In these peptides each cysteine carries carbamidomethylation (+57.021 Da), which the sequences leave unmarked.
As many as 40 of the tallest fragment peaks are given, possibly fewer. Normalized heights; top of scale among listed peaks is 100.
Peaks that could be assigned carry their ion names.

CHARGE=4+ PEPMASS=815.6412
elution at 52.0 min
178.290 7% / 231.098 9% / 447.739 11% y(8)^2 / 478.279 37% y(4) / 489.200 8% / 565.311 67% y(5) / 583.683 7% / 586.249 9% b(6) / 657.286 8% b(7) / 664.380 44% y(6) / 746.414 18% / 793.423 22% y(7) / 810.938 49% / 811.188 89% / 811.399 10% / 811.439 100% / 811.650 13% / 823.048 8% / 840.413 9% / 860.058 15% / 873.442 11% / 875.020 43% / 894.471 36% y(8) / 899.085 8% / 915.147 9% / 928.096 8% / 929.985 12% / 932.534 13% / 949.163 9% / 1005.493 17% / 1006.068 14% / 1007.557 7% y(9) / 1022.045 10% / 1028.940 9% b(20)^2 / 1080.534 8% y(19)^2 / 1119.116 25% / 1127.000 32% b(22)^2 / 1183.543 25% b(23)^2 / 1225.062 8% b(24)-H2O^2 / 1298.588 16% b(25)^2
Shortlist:
- GDGEQVAGGETVANW(kyn)DPHTMPVITEVSGFVR [outside chance, 35%]
- none of these [favoured, 65%]
Neutral mass: 3258.536 Da

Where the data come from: The sample was sourced from Escherichia coli. Sample details: fraction: peptide SEC fraction 6. Protein digestion was performed with trypsin. The instrument was Orbitrap Fusion Lumos, and the fragmentation method was HCD.